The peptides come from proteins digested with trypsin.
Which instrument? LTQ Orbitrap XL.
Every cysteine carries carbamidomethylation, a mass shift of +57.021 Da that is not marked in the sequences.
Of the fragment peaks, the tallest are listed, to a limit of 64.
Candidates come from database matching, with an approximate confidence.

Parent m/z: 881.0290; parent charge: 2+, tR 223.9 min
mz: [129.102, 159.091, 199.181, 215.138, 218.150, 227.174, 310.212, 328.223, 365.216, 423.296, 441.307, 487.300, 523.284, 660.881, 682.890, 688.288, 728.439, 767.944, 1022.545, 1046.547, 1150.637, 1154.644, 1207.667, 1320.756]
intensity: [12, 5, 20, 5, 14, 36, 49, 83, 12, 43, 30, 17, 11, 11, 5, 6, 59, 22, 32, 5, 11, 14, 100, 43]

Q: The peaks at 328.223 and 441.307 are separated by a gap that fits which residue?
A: gap=113.084; residue=leucine or isoleucine (L/I); residue mass=113.084

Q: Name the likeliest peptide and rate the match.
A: LLTILGKDASLLSAFAK
Probability: 99%

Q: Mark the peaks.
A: 218.15 -> y2, 365.22 -> y3, 523.28 -> y5, 1022.55 -> y10, 1150.64 -> y11, 1207.67 -> y12, 1320.76 -> y13, 660.88 -> y13^2, 767.94 -> y15^2, 227.17 -> b2, 328.22 -> b3, 441.31 -> b4, 129.10 -> y1-18, 310.21 -> b3-18, 423.30 -> b4-18, 199.18 -> a2, 215.14 -> internal LT

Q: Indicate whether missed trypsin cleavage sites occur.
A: Yes, 1; the enzyme did not cut after K7.